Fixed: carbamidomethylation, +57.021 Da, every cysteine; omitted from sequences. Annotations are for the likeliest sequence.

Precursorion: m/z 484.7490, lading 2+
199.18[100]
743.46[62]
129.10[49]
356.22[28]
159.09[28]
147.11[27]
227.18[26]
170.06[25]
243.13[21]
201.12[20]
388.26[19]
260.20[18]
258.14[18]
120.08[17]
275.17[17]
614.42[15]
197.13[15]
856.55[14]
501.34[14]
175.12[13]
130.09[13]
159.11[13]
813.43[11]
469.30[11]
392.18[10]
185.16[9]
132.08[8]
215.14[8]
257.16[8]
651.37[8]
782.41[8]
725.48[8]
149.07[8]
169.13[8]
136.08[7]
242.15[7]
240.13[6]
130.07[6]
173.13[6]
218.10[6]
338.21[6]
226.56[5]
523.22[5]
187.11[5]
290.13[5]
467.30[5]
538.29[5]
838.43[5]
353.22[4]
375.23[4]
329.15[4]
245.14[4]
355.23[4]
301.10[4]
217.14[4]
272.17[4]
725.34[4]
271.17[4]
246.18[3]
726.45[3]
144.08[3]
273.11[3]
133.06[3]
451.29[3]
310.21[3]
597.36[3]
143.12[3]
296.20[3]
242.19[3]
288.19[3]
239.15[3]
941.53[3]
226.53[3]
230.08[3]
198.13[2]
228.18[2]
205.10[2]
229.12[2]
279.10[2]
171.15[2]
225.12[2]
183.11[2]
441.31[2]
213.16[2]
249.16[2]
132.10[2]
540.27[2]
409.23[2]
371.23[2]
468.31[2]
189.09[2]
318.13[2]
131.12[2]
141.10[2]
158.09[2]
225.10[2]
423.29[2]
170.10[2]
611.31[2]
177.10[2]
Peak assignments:
| m/z | ion |
|---|---|
| 147.11 | y1 |
| 260.20 | y2 |
| 375.23 | y3 |
| 538.29 | y4 |
| 651.37 | y5 |
| 782.41 | y6 |
| 318.13 | b2 |
| 129.10 | y1-H2O |
| 130.09 | y1-NH3 |
| 242.19 | y2-H2O |
| 290.13 | a2 |
| 136.08 | immonium Y |
| 159.09 | immonium W |
Proposed peptide: WMLYDIK, 60% / WMLYDLK, 30%
I/L variants: identical fragment masses.
Observed mass: 967.483 Da
Probable co-eluting peptide: LIELLLQK, 2+, precursor 485.32. Ions: b2 227.18, y2 275.17, b3 356.22, y3 388.26, b4 469.30, y4 501.34, y5 614.42, y6 743.46, y7 856.55

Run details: In terms of species, the sample is from Fervidobacterium pennivorans DSM 9078. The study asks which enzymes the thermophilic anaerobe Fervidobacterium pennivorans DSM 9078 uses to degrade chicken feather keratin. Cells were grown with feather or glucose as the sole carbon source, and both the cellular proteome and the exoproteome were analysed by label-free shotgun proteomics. The sample: strain: DSM 9078; genome: CP003260. Protease used: trypsin. Measured on Orbitrap Exploris 480.